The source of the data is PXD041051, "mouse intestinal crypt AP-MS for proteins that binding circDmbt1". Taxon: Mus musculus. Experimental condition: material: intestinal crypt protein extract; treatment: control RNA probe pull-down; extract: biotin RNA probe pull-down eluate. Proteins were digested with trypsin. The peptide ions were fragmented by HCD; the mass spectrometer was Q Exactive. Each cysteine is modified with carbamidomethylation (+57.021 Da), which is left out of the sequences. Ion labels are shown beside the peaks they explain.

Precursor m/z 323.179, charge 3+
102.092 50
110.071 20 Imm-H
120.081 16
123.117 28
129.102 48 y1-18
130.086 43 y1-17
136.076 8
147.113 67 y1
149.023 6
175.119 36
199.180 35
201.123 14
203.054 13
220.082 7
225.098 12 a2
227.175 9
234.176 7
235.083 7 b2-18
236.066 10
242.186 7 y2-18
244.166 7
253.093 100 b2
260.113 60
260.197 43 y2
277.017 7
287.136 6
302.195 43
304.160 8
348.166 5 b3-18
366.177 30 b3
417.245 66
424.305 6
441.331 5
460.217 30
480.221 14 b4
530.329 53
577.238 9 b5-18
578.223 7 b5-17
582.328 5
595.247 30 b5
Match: DHINDIIK, probability 99%
Modifications: none
Elemental formula: C42H70N12O14
Calculated mass: 966.5134 Da
Intensity explained: 45%
Cleavages seen: 6 of 7
From protein: Ras GTPase-activating-like protein IQGAP1 (Iqgap1, Q9JKF1)
Residues: 834-841
Precursor neutral mass: 966.515 Da